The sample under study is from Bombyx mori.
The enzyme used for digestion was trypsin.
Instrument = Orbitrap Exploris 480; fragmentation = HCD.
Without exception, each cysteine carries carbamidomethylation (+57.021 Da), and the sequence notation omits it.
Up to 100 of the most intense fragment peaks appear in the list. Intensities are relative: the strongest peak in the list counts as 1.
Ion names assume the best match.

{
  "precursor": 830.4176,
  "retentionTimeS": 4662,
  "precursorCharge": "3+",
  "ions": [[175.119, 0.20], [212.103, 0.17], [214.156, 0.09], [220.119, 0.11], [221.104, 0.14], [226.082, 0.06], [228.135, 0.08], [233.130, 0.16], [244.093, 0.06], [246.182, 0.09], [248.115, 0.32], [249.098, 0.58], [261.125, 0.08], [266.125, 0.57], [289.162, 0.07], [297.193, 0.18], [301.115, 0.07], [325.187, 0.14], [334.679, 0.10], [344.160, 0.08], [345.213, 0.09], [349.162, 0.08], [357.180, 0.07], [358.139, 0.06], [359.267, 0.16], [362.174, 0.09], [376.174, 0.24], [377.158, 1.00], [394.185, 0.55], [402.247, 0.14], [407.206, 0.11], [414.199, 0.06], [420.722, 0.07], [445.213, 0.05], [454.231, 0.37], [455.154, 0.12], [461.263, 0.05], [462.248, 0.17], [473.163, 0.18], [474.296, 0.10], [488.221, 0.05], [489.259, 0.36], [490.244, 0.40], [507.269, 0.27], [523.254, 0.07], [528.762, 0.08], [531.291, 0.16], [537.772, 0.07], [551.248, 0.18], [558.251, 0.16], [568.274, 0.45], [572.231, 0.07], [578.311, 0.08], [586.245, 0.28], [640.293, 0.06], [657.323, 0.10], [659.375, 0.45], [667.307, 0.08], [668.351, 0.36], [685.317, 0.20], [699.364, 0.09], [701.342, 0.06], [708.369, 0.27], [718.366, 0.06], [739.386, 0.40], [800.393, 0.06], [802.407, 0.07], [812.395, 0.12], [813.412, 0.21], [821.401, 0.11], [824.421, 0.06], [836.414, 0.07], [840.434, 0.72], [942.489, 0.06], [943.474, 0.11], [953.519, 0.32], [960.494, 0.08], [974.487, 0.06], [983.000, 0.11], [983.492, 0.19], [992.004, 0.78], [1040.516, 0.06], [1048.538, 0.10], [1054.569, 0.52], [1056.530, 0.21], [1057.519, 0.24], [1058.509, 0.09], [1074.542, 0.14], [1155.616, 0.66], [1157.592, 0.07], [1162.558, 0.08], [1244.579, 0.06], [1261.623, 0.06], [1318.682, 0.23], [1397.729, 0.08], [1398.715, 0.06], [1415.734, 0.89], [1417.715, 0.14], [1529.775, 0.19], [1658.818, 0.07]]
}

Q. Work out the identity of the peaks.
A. 377.16 (b3-NH3+), 1415.73 (y12+), 992.00 (y18++), 840.43 (y7+), 1155.62 (y10+), 249.10 (b2-NH3+), 266.13 (b2+), 394.19 (b3+), 1054.57 (y9+), 568.27 (internal PGGLEN), 739.39 (y6+), 490.24 (b4-NH3+), 454.23 (internal LENP), 668.35 (y5+), 489.26 (b4-H2O+), 953.52 (y8+), 248.12 (b2-H2O+), 507.27 (b4+), 708.37 (y12++), 376.17 (b3-H2O+), 1057.52 (b10-NH3+), 1318.68 (y11+), 1056.53 (b10-H2O+), 175.12 (y1+), 983.49 (y18-NH3++), 1529.78 (y13+), 212.10 (internal NP), 233.13 (internal PY-CO), 531.29 (y4+), 1074.54 (b10+), 325.19 (internal IPGG), 402.25 (y3+), 821.40 (y14-NH3++), 943.47 (y17++), 983.00 (y18-H2O++), 1048.54 (y19++), 334.68 (y5++), 362.17 (internal PYT), 699.36 (y12-H2O++), 344.16 (internal PYT-H2O), 1397.73 (y12-H2O+), 228.14 (internal LN), 261.13 (internal PY), 578.31 (y10++), 528.76 (b10-H2O++), 960.49 (b9+), 357.18 (internal LEN), 1658.82 (y14+), 289.16 (y2+), 537.77 (b10++), 420.72 (y7++), 824.42 (p-H2O+++), 718.37 (b7+), 244.09 (internal EN), 1398.72 (y12-NH3+), 942.49 (b9-H2O+), 701.34 (b7-NH3+), 414.20 (internal GLEN), 226.08 (internal EN-H2O)

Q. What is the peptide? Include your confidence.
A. {"QHQIPGGLENPYTTLTAHELNR": "fairly confident, 90%"}

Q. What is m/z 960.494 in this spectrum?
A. m/z 960.494: b9+, the first 9 residues (QHQIPGGLE), charge 1+.

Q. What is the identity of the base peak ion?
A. What appears at m/z 377.158 is b3-NH3+, namely the first 3 residues (QHQ), charge 1+ after loss of ammonia.

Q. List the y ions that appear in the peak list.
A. y1, y2, y3, y4, y5, y6, y7, y8, y9, y10, y11, y12, y13, y14, y17, y18 and y19.

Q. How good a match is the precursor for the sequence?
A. The mass error is -6.0 ppm, as the calculated m/z is 830.4226.